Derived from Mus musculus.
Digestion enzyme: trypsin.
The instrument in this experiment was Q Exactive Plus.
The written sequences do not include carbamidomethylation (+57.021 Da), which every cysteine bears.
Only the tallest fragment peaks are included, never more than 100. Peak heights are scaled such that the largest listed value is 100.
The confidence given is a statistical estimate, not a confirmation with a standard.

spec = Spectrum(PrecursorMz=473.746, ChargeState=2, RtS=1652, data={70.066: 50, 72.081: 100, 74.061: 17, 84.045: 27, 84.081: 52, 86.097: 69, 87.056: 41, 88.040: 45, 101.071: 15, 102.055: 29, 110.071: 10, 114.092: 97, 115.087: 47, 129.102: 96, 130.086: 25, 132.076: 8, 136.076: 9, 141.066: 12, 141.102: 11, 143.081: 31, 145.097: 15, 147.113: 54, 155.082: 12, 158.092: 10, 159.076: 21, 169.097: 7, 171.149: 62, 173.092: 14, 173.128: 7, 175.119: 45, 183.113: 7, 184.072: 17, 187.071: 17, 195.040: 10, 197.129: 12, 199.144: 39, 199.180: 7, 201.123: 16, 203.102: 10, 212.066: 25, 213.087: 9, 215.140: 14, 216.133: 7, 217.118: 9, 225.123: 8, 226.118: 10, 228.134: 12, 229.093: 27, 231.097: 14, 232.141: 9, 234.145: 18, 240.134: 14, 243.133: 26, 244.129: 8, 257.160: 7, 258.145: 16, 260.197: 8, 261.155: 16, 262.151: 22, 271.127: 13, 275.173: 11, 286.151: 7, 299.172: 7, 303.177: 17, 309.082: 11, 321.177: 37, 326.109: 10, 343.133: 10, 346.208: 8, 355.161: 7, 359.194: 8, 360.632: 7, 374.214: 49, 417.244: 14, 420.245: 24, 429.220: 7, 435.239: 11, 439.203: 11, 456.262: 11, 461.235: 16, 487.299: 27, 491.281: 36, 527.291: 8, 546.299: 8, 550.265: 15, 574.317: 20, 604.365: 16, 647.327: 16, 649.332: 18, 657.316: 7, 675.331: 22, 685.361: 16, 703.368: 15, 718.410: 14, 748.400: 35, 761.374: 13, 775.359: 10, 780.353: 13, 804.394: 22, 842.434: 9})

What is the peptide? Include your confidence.
AATELAENK
Estimated probability: 99%

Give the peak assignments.
mz,ion
74.06,immonium T
84.05,immonium E-18
84.08,immonium K-17
86.10,immonium L/I
87.06,immonium N
102.06,immonium E
115.09,a2
129.10,y1-18
130.09,y1-17
143.08,b2
147.11,y1
216.13,a3
226.12,b3-18
244.13,b3
261.16,y2
355.16,b4-18
429.22,y8-18^2
461.24,y4
574.32,y5
703.37,y6

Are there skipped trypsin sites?
No, none.

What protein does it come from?
Microtubule-actin cross-linking factor 1, isoforms 1/2/3/4 (Macf1, Q9QXZ0), residues 3702 to 3710.

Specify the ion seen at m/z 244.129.
That's b3 at m/z 244.129, in other words the first 3 residues (AAT), charge 1+.

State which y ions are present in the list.
y1, y2, y4, y5 and y6.